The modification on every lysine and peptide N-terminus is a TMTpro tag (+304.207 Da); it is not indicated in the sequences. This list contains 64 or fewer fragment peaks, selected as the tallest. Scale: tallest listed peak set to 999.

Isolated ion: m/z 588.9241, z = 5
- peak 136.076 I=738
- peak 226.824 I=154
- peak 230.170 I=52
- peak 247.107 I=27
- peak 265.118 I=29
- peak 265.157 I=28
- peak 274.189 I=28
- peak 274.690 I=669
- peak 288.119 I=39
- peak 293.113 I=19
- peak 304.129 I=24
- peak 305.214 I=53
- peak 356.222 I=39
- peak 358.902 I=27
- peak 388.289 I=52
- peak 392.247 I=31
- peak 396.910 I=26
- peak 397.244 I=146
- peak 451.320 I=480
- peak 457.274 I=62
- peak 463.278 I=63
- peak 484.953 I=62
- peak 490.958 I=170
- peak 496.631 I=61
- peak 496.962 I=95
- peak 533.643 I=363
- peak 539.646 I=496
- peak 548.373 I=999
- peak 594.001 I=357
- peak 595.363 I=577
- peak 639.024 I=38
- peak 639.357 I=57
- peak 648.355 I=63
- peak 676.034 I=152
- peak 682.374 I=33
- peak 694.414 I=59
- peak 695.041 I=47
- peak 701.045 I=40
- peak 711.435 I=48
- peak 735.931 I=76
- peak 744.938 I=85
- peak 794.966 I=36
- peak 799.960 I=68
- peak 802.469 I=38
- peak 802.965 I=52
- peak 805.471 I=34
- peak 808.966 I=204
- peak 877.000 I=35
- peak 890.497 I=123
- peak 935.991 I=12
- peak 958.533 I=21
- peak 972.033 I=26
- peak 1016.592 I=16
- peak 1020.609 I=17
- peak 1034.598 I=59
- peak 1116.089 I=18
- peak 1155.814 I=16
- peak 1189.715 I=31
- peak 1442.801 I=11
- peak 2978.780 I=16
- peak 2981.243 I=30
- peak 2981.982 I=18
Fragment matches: y1 at 451.320, y2 at 548.373, y2++ at 274.690, y3 at 711.435, y3++ at 356.222, b1 at 392.247, b2++ at 265.157, b4+++ at 358.902, b5 at 1189.715, b5++ at 595.363, b5+++ at 397.244, b7++ at 694.414, b7+++ at 463.278, b8++ at 744.938, b8+++ at 496.962, b9++ at 808.966, b9+++ at 539.646, b10++ at 890.497, b10+++ at 594.001, b11++ at 972.033, b11+++ at 648.355, b13+++ at 701.045, b8-H2O++ at 735.931, b9-H2O++ at 799.960, internal YT-H2O at 247.107, internal YT at 265.118, internal TGE at 288.119, internal EY at 293.113, Y immonium at 136.076, cleaved tag at 305.214
Suggested sequence: SHLKDPTTQYYTGEYPK
Certainty: 99%
Alternative assignments: n/a
Modifications: only the fixed ones | Calculated mass: 2939.5851 Da | Precursor error: -0.3 ppm | Bond coverage: 13 of 16 | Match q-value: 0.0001

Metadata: The enzyme used for digestion was trypsin. Measured on Orbitrap Fusion Lumos.